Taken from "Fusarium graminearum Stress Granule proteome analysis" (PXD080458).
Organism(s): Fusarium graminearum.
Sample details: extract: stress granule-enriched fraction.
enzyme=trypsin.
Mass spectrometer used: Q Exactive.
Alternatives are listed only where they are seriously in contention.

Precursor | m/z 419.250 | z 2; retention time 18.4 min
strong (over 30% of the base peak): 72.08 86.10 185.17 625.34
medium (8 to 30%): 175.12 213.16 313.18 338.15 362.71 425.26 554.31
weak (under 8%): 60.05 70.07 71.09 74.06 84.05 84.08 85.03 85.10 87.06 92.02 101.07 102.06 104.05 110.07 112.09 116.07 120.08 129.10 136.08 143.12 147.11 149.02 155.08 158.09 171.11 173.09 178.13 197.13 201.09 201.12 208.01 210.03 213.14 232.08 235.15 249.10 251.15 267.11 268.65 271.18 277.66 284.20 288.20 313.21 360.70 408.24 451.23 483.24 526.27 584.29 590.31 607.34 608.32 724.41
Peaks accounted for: 86.10 is imm(L/I), 185.17 is a(2), 625.34 is y(5), 72.08 is imm(V), 213.16 is b(2), 175.12 is y(1), 425.26 is y(3), 313.18 is y(5)++, 554.31 is y(4), 362.71 is y(6)++, 338.15 is int. AEH, 724.41 is y(6), 110.07 is imm(H), 288.20 is y(2), 143.12 is int. VA-CO, 171.11 is int. VA, 408.24 is y(3)-NH3, 608.32 is y(5)-NH3, 268.65 is y(4)-H2O++, 277.66 is y(4)++, 201.09 is int. AE, 173.09 is int. AE-CO, 102.06 is imm(E), 158.09 is y(1)-NH3, 251.15 is int. HL, 267.11 is int. EH, 84.05 is imm(E-H2O), 451.23 is int. AEHL, 284.20 is b(3), 249.10 is int. EH-H2O, 112.09 is imm(R-NH3), 607.34 is y(5)-H2O, 271.18 is y(2)-NH3
Ranking:
#1 LVAEHLR | almost certain
Matched intensity: 85%
Backbone bonds with an ion: 6 of 6
Order not fixed by the main ion series: none